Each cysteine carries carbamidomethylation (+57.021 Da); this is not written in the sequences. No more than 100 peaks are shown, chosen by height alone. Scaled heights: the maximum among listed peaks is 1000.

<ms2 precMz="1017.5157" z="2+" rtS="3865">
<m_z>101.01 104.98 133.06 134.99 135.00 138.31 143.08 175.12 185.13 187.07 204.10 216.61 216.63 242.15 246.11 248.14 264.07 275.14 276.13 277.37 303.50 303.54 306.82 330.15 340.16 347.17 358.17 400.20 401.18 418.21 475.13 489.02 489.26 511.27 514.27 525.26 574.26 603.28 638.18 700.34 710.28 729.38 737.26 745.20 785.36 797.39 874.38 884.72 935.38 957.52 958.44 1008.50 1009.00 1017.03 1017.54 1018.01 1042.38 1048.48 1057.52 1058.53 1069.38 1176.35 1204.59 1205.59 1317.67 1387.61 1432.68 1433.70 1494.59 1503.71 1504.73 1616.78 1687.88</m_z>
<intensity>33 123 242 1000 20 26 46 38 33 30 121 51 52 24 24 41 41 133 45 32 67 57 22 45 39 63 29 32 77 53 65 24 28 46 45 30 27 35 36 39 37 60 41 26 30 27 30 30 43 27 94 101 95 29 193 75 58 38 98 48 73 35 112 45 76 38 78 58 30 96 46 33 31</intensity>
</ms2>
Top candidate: QFAALADLFVNDAFGAAHR
Confidence in the match: confident
Mods: none | Calculated mass: 2033.0119 Da | Error: +2.4 ppm | Matched intensity: 29% | Backbone bonds with an ion: 12 of 18 | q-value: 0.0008 | Source protein: Phosphoglycerate kinase (pgk, A0ABT6TPL5) | Protein positions: 133-151 | Precursor neutral mass: 2033.017 Da | Residues whose order the peaks leave open: Q1-F2, N11-D12, A13-F14, G15-H18
Peaks accounted for: 175.12 = y1 | 511.27 = y5 | 729.38 = y7 | 958.44 = y9 | 1057.52 = y10 | 1204.59 = y11 | 1317.67 = y12 | 1432.68 = y13 | 1503.71 = y14 | 1687.88 = y16 | 276.13 = b2 | 347.17 = b3 | 418.21 = b4 | 330.15 = b3-NH3 | 400.20 = b4-H2O | 401.18 = b4-NH3 | 514.27 = b5-NH3 | 700.34 = b7-NH3 | 248.14 = a2 | 1008.50 = precursor-H2O++ | 1009.00 = precursor-H2O++ isotope | 1058.53 = y10 isotope | 1205.59 = y11 isotope

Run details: The sample is from Cohnella sp. Conditions of this sample: strain: 56 VKM B-36720; genome: JAZDQE000000000; material: culture supernatant (secretome); extract: in-gel tryptic digest. Digestion: trypsin. How were the spectra acquired? On Q Exactive HF, using HCD.